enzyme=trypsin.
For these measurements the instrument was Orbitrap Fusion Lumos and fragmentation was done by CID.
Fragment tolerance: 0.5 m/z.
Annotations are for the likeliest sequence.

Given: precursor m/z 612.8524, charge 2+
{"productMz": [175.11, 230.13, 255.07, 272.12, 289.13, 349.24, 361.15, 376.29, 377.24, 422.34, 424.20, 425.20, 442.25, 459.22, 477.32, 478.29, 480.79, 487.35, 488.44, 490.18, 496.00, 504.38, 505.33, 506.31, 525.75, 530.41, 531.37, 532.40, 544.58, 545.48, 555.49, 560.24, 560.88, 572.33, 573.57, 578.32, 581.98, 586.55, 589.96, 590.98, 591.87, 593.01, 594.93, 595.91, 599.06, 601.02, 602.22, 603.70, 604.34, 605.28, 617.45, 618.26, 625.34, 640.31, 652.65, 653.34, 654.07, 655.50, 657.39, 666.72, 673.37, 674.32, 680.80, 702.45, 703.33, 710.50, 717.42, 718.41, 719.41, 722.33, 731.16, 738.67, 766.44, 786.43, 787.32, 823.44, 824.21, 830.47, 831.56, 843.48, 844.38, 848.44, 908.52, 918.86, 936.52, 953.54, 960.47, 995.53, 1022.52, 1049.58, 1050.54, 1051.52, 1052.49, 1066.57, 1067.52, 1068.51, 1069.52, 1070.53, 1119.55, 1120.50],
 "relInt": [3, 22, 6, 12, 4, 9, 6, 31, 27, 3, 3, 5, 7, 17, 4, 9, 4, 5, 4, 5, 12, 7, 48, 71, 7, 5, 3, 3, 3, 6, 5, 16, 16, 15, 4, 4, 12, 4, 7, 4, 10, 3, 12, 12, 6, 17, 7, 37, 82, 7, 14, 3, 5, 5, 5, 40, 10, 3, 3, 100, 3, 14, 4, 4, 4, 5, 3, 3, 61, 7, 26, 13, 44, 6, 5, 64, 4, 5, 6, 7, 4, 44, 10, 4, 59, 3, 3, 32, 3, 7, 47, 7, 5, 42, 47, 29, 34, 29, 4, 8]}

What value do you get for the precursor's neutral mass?
1223.690 Da, calculated as (m/z − 1.00728) × 2.

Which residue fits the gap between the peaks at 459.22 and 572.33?
Difference 113.11, in line with leucine or isoleucine (L/I) (residue mass 113.08).

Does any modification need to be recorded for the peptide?
The answer is yes: a TMT 6/10/11-plex tag on the N-terminus.

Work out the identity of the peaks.
175.11 = y1 +R, 289.13 = y2 +N, 459.22 = y4 +GI, 230.13 = y4++, 572.33 = y5 +L, 719.41 = y6 +F, 848.44 = y7 +E, 377.24 = b1 +(tmt)-F, 506.31 = b2 +E, 653.34 = b3 +F, 766.44 = b4 +L, 823.44 = b5 +G, 936.52 = b6 +I, 1050.54 = b7 +N, 272.12 = y2-NH3, 442.25 = y4-NH3, 702.45 = y6-NH3, 830.47 = y7-H2O, 349.24 = a1, 478.29 = a2, 625.34 = a3, 908.52 = a6, 603.70 = parent-H2O++, 1051.52 = b7 M+1

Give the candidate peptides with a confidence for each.
(tmt)-FEFLGINR
Confidence: firm